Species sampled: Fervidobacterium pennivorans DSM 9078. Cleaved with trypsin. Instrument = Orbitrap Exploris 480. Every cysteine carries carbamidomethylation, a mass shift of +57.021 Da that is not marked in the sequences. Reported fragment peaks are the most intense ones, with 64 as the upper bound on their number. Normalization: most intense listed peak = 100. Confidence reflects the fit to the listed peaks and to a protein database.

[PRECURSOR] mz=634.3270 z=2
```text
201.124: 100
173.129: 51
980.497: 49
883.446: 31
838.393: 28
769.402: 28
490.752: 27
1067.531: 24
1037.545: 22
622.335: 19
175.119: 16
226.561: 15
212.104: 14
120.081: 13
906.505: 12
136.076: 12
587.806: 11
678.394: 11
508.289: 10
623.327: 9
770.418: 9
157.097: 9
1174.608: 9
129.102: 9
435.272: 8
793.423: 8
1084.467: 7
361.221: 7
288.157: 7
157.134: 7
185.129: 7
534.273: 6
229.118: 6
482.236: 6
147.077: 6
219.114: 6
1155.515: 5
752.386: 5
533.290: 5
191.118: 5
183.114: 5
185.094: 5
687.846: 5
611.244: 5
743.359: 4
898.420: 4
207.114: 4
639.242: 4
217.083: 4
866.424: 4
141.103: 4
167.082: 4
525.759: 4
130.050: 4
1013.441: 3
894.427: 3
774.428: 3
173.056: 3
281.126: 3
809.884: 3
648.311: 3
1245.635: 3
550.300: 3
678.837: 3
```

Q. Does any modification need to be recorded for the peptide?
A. No.

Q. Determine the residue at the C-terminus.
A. Arginine, i.e. R.

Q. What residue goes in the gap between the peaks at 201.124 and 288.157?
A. A residue mass of 87.032, that of serine (S), matches the observed gap of 87.033.

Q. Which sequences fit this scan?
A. SLSPNFNFSVR
Confidence in the match: 99%

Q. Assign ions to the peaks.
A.
120.081: imm. F
157.097: int. SP-CO
167.082: int. SP-H2O
173.129: a2+
175.119: y1+
183.114: b2-H2O+
185.094: int. SP
201.124: b2+
212.104: int. PN
288.157: b3+
361.221: y3+
482.236: y8-NH3++
490.752: y8++
508.289: y4+
525.759: y9-NH3++
534.273: y9++
622.335: y5+
769.402: y6+
866.424: y7-NH3+
883.446: y7+
980.497: y8+
1067.531: y9+
Likely co-fragmented peptide: DLGDEEAHMLDKDFIR, 3+, precursor 635.30. Ions: b2+ 229.118, y3+ 435.272, y4+ 550.300, y5+ 678.394, y6+ 793.423, y7+ 906.505, y8+ 1037.545, y9+ 1174.608